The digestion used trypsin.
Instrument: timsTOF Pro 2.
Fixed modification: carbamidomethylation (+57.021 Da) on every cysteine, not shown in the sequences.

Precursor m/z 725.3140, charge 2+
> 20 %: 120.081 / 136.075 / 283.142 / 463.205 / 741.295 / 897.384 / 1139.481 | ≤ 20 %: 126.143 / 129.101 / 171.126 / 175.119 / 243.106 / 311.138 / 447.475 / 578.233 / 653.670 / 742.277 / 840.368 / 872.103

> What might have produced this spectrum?
FYNQGVYDGACR - 99%

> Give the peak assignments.
120.08 (imm(F)); 136.08 (imm(Y)); 175.12 (y1); 243.11 (int(NQ)); 283.14 (a2); 311.14 (b2); 463.21 (y4); 578.23 (y5); 741.30 (y6); 840.37 (y7); 897.38 (y8); 1139.48 (y10)